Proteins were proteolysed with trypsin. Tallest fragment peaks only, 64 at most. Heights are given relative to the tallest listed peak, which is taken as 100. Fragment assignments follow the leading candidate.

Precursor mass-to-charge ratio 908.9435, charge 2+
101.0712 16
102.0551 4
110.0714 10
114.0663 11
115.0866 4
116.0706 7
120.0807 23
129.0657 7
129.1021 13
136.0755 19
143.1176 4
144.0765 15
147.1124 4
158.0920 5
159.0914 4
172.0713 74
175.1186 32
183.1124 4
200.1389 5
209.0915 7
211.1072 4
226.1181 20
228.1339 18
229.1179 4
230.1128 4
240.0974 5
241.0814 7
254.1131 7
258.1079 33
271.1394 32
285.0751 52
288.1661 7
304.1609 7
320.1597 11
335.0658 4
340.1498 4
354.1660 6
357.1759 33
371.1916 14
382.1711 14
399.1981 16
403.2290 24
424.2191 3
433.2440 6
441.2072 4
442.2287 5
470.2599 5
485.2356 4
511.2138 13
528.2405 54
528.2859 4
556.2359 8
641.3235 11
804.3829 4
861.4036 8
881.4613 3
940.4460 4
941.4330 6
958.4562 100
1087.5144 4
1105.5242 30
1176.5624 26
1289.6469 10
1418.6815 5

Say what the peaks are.
m/z 175.1186: y1
m/z 304.1609: y2
m/z 403.2290: y3
m/z 804.3829: y7
m/z 861.4036: y8
m/z 958.4562: y9
m/z 1105.5242: y10
m/z 1176.5624: y11
m/z 1289.6469: y12
m/z 1418.6815: y13
m/z 172.0713: b1
m/z 271.1394: b2
m/z 399.1981: b3
m/z 528.2405: b4
m/z 641.3235: b5
m/z 158.0920: y1-NH3
m/z 940.4460: y9-H2O
m/z 941.4330: y9-NH3
m/z 1087.5144: y10-H2O
m/z 254.1131: b2-NH3
m/z 382.1711: b3-NH3
m/z 511.2138: b4-NH3
m/z 144.0765: a1
m/z 200.1389: VQ-CO internal
m/z 211.1072: VE-H2O internal
m/z 228.1339: VQ internal
m/z 229.1179: VE internal
m/z 230.1128: QE-CO internal
m/z 240.0974: QE-H2O internal
m/z 258.1079: QE internal
m/z 357.1759: VQE internal
m/z 371.1916: QEL internal
m/z 441.2072: PGSAQ internal
m/z 442.2287: QELA internal
m/z 470.2599: VQEL internal
m/z 556.2359: PGSAQD internal
m/z 101.0712: imm Q
m/z 102.0551: imm E
m/z 120.0807: imm F

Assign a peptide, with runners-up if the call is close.
[Carbamyl]-QVQELAFPGSAQDVER
Conf.: 0.90